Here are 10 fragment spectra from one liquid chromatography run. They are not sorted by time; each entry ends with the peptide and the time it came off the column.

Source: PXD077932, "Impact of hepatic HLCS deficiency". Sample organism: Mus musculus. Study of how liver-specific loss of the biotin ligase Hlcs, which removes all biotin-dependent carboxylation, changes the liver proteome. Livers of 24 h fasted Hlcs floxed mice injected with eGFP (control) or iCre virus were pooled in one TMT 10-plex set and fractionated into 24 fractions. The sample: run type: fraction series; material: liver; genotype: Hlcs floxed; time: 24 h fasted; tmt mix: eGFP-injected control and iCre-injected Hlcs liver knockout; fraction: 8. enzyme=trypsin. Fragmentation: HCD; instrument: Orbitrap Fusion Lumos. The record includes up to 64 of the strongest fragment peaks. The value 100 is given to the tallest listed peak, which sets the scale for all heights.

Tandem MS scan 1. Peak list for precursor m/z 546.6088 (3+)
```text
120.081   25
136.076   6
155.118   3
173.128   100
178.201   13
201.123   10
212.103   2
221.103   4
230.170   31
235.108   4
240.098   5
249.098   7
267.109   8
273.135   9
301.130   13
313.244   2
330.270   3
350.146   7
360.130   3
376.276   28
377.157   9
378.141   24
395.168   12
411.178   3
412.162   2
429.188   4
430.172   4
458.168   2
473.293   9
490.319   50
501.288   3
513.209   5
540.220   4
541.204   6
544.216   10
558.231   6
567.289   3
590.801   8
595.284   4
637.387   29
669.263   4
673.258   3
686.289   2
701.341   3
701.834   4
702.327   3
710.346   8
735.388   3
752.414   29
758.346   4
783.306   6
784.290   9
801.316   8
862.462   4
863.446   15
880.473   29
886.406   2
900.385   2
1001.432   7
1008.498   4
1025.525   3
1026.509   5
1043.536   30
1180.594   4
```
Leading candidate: TVQEHYQDFNK[TMT6plex]
Match confidence: 0.99
Competing matches: n/a
Ions assigned:
120.081: F immonium
136.076: Y immonium
173.128: a2
201.123: b2
230.170: whole tag
249.098: internal EH-H2O
267.109: internal EH
273.135: internal HY-CO
301.130: internal HY
376.276: y1
377.157: internal QEH-H2O
395.168: internal QEH
412.162: internal EHY-H2O
429.188: internal HYQ
430.172: internal EHY
473.293: y2-NH3
490.319: y2
544.216: internal HYQD
558.231: internal QEHY
567.289: a5
590.801: y7^2
595.284: b5
637.387: y3
710.346: y9-H2O^2
735.388: y4-NH3
752.414: y4
758.346: b6
862.462: y5-H2O
863.446: y5-NH3
880.473: y5
886.406: b7
1001.432: b8
1025.525: y6-H2O
1026.509: y6-NH3
1043.536: y6
1180.594: y7
RT (min): 33.2

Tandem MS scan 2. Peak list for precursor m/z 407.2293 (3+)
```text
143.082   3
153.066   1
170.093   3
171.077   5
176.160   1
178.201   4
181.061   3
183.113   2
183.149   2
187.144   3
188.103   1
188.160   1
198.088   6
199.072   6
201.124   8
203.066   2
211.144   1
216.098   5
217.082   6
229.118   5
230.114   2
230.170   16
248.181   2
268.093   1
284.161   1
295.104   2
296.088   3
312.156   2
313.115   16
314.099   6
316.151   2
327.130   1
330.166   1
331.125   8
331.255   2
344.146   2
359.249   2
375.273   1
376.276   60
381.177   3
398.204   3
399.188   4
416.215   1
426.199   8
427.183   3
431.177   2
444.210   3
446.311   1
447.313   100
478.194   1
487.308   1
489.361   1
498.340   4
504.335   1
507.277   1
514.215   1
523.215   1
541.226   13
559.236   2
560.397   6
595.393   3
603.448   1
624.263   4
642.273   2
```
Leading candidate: QSDLDTLAK[TMT6plex]
Match confidence: 0.99
Competing matches: n/a
Ions assigned:
188.103: a2
198.088: b2-H2O
199.072: b2-NH3
201.124: internal DL-CO
203.066: internal SD
216.098: b2
217.082: internal DT
229.118: internal DL
230.170: whole tag
312.156: internal LDT-H2O
313.115: b3-H2O
314.099: b3-NH3
316.151: internal SDL
330.166: internal LDT
331.125: b3
344.146: internal DLD
359.249: y1-NH3
376.276: y1
416.215: a4
426.199: b4-H2O
427.183: b4-NH3
431.177: internal SDLD
444.210: b4
447.313: y2
541.226: b5-H2O
559.236: b5
560.397: y3
642.273: b6-H2O
RT (min): 41.3

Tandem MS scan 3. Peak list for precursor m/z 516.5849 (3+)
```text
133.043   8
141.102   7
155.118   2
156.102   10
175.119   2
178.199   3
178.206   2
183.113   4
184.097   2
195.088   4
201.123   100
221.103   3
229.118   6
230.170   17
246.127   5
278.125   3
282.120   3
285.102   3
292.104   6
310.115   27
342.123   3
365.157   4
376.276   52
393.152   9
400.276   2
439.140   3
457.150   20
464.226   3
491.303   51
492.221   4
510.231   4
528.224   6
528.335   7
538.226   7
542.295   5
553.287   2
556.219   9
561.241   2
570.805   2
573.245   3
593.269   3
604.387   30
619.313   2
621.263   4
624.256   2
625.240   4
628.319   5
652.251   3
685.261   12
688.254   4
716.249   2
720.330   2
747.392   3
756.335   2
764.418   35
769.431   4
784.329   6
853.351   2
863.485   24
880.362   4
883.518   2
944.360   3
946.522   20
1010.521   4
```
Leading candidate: DIDGHM[Oxidation]VC[Carbamidomethyl]LDK[TMT6plex]
Match confidence: 0.99
Competing matches: n/a
Ions assigned:
133.043: C(cam) immonium
195.088: internal GH
201.123: a2
229.118: b2
230.170: whole tag
285.102: internal HM[Oxidation]
310.115: internal DGH
342.123: internal GHM[Oxidation]
376.276: y1
457.150: internal DGHM[Oxidation]
491.303: y2
510.231: a5
538.226: b5
604.387: y3
621.263: b6-CH4SO
685.261: b6
720.330: b7-CH4SO
747.392: y4-NH3
756.335: a7
764.418: y4
784.329: b7
863.485: y5
880.362: b8-CH4SO
944.360: b8
946.522: y6-CH4SO
1010.521: y6
RT (min): 41.0

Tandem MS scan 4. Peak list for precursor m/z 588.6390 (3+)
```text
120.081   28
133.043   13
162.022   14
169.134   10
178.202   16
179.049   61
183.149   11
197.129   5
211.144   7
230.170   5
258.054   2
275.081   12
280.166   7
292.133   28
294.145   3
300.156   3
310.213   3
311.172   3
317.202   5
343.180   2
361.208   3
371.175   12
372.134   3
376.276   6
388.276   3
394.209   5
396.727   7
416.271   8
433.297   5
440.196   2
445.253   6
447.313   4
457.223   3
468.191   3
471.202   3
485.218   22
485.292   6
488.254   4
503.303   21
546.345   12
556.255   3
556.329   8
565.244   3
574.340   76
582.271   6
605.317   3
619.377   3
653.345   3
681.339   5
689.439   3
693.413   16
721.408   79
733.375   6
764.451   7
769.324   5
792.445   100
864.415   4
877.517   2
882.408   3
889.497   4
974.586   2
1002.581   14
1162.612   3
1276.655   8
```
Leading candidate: [TMT6plex]-SVSAFAPIC[Carbamidomethyl]NPVLC[Carbamidomethyl]
Match confidence: 0.99
Competing matches: n/a
Ions assigned:
120.081: F immonium
133.043: C(cam) immonium
169.134: internal PV-CO
179.049: y1
183.149: internal PI-CO
197.129: internal PV
211.144: internal PI
230.170: whole tag
275.081: internal C[Carbamidomethyl]N
292.133: y2
310.213: internal PVL
311.172: internal NPV
317.202: b1
371.175: internal PIC[Carbamidomethyl]
372.134: internal C[Carbamidomethyl]NP
388.276: a2
416.271: b2
471.202: internal C[Carbamidomethyl]NPV
485.218: internal PIC[Carbamidomethyl]N
485.292: b3-H2O
488.254: y4
503.303: b3
546.345: a4
556.329: b4-H2O
574.340: b4
582.271: internal PIC[Carbamidomethyl]NP
681.339: internal PIC[Carbamidomethyl]NPV
693.413: a5
721.408: b5
764.451: a6
792.445: b6
889.497: b7
974.586: a8
1002.581: b8
1162.612: b9
1276.655: b10
RT (min): 68.6

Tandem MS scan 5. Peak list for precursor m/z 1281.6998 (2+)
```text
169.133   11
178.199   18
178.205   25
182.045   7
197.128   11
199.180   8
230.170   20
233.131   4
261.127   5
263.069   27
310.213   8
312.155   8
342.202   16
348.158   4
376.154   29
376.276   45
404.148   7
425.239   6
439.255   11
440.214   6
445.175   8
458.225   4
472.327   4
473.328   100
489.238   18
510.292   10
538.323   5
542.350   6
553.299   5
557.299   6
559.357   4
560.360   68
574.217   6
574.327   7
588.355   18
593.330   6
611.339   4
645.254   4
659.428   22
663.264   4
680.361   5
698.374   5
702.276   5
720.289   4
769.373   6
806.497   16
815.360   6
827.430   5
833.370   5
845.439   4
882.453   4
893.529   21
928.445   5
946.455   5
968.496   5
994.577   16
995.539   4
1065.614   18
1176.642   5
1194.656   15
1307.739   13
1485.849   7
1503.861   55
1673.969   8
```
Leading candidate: LIDM[Oxidation]LSEAGLPVIEATSFVSPK[TMT6plex]
Match confidence: 0.99
Competing matches: n/a
Ions assigned:
169.133: internal PV-CO
197.128: internal PV
199.180: a2
230.170: whole tag
233.131: internal M[Oxidation]L-CO
261.127: internal M[Oxidation]L
263.069: internal DM[Oxidation]
310.213: internal LPV
342.202: b3
348.158: internal M[Oxidation]LS
376.154: internal IDM[Oxidation]
376.276: y1
425.239: b4-CH4SO
439.255: internal PVIE
473.328: y2
489.238: b4
510.292: internal PVIEA
538.323: b5-CH4SO
542.350: y3-H2O
560.360: y3
611.339: internal PVIEAT
659.428: y4
806.497: y5
882.453: b9-CH4SO
893.529: y6
928.445: b9-H2O
946.455: b9
994.577: y7
995.539: b10-CH4SO
1065.614: y8
1176.642: y9-H2O
1194.656: y9
1307.739: y10
1485.849: y12-H2O
1503.861: y12
1673.969: y14
RT (min): 73.1

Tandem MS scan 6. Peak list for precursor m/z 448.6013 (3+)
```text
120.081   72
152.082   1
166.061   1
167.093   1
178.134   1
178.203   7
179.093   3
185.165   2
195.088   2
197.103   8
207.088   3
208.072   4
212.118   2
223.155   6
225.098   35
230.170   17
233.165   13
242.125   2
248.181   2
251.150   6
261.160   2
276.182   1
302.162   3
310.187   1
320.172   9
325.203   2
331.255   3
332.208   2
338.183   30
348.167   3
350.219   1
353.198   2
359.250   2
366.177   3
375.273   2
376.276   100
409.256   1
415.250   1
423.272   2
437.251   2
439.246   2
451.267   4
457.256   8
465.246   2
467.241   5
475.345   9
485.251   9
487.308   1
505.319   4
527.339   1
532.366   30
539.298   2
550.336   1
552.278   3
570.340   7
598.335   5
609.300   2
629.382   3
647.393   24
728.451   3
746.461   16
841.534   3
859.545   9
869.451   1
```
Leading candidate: FLSHLVDGVK[TMT6plex]
Match confidence: 0.99
Competing matches: n/a
Ions assigned:
120.081: F immonium
197.103: internal SH-CO
207.088: internal SH-H2O
223.155: internal HL-CO
225.098: internal SH
230.170: whole tag
233.165: a2
251.150: internal HL
261.160: b2
320.172: internal LSH-H2O
338.183: internal LSH
350.219: internal HLV
359.250: y1-NH3
376.276: y1
437.251: internal SHLV
451.267: internal LSHL
457.256: a4
465.246: internal HLVD
467.241: b4-H2O
475.345: y2
485.251: b4
532.366: y3
570.340: a5
598.335: b5
629.382: y4-H2O
647.393: y4
728.451: y5-H2O
746.461: y5
841.534: y6-H2O
859.545: y6
869.451: b8
RT (min): 52.4

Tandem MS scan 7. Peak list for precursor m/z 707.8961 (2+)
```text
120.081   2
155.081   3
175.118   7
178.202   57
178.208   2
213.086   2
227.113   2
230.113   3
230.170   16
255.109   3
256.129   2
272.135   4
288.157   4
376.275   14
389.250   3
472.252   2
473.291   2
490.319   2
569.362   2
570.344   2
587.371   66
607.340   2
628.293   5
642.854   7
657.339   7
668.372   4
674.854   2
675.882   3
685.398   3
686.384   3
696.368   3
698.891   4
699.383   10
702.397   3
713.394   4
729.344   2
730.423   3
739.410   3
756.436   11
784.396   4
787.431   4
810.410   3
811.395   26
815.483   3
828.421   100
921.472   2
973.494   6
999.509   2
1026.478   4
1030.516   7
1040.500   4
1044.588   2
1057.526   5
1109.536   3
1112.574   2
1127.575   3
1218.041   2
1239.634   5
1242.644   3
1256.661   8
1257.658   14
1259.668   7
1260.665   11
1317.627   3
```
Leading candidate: RDVTQLDPNK[TMT6plex]
Match confidence: 0.99
Competing matches: n/a
Ions assigned:
213.086: internal DP
230.113: internal TQ
230.170: whole tag
255.109: b2-NH3
272.135: b2
376.275: y1
472.252: b4
473.291: y2-NH3
490.319: y2
569.362: y3-H2O
570.344: y3-NH3
587.371: y3
685.398: a6
696.368: b6-NH3
698.891: parent-H2O^2
699.383: parent-NH3^2
702.397: y4
713.394: b6
810.410: b7-H2O
811.395: b7-NH3
815.483: y5
828.421: b7
1044.588: y7
RT (min): 30.0

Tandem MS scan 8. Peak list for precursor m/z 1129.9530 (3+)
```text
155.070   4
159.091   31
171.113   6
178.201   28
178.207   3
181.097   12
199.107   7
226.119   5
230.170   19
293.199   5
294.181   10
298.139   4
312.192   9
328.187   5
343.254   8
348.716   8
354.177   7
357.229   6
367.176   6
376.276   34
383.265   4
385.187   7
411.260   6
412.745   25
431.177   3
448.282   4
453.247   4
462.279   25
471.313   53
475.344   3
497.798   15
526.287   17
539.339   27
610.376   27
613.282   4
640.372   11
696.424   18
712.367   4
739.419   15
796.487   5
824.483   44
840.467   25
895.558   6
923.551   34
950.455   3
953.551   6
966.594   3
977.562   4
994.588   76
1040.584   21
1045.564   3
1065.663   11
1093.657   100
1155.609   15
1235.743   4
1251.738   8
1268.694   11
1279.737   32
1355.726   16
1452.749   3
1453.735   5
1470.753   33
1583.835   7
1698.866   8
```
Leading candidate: [TMT6plex]-IQPQQVAVWPTLVDIN[Deamidated]SLDSLTEAYK[TMT6plex]
Match confidence: 0.99
Competing matches: n/a
Ions assigned:
159.091: W immonium
171.113: internal VA
181.097: internal PT-H2O
199.107: internal PT
226.119: internal QP
230.170: whole tag
294.181: internal PTL-H2O
312.192: internal PTL
328.187: internal LVD
343.254: b1
354.177: internal QPQ
367.176: internal WPT-H2O
376.276: y1
385.187: internal WPT
411.260: internal PTLV
431.177: internal DIN[Deamidated]S
453.247: internal PQQV
471.313: b2
526.287: internal PTLVD
539.339: y2
610.376: y3
696.424: b4
739.419: y4
796.487: a5
824.483: b5
840.467: y5
895.558: a6
923.551: b6
953.551: y6
966.594: a7
977.562: b7-NH3
994.588: b7
1040.584: y7
1065.663: a8
1093.657: b8
1155.609: y8
1251.738: a9
1268.694: y9
1279.737: b9
1355.726: y10
1452.749: y11-H2O
1453.735: y11-NH3
1470.753: y11
1583.835: y12
1698.866: y13
RT (min): 78.7

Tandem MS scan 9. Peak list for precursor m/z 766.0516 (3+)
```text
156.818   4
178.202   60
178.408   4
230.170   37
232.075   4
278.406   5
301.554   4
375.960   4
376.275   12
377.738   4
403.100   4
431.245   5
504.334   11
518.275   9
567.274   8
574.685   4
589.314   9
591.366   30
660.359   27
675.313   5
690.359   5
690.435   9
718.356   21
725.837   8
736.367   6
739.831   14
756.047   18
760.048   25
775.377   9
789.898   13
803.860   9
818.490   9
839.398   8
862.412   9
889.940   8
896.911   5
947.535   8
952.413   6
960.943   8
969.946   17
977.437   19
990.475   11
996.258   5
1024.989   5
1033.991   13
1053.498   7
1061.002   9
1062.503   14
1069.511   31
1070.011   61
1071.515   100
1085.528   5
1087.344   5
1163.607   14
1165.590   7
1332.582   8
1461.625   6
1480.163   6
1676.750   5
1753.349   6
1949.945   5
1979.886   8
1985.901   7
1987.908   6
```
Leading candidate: [TMT6plex]-SNSAEGSDRSEEQVSGAK[TMT6plex]
Match confidence: 0.99
Competing matches: n/a
Ions assigned:
230.170: whole tag
376.275: y1
431.245: b2
504.334: y3
518.275: b3
567.274: b9^2
589.314: b4
591.366: y4
660.359: y10^2
675.313: b11^2
690.359: a5
690.435: y5
718.356: b5
739.831: b12^2
760.048: parent-H2O^3
775.377: b6
789.898: y13^2
803.860: b13^2
818.490: y6
862.412: b7
889.940: y15^2
896.911: b15^2
947.535: y7
960.943: b17^2
977.437: b8
990.475: y17^2
1163.607: y9
1332.582: b11-NH3
1461.625: b12-NH3
RT (min): 23.5

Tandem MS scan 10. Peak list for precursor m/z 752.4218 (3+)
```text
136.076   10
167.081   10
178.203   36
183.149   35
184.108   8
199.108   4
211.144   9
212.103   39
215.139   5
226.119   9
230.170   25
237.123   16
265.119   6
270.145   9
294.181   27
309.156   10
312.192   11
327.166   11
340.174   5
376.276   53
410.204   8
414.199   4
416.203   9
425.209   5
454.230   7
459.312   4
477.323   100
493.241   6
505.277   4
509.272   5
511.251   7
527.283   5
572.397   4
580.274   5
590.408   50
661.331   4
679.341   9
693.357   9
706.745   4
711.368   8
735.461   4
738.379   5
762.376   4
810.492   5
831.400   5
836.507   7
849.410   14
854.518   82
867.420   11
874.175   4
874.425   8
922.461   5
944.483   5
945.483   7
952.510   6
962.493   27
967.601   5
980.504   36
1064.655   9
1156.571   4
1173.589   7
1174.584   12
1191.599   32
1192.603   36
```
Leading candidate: TPAPSPQTSLPNPITYLTK[TMT6plex]
Match confidence: 0.99
Competing matches: n/a
Ions assigned:
136.076: Y immonium
183.149: internal LP-CO
184.108: internal PN-CO
199.108: b2
211.144: internal LP
212.103: internal PN
215.139: internal IT
226.119: internal PQ
230.170: whole tag
237.123: internal TY-CO
265.119: internal TY
270.145: b3
294.181: internal PIT-H2O
309.156: internal PNP
312.192: internal PIT
327.166: internal PQT
376.276: y1
410.204: internal PSPQ
414.199: internal SPQT
454.230: b5
459.312: y2-H2O
477.323: y2
511.251: internal PSPQT
527.283: internal PQTSL
572.397: y3-H2O
590.408: y3
661.331: b7-H2O
679.341: b7
735.461: y4-H2O
762.376: b8-H2O
836.507: y5-H2O
849.410: b9-H2O
854.518: y5
867.420: b9
952.510: a10
962.493: b10-H2O
967.601: y6
980.504: b10
1064.655: y7
1173.589: b12-H2O
1174.584: b12-NH3
1191.599: b12
1192.603: b12 13C
RT (min): 68.0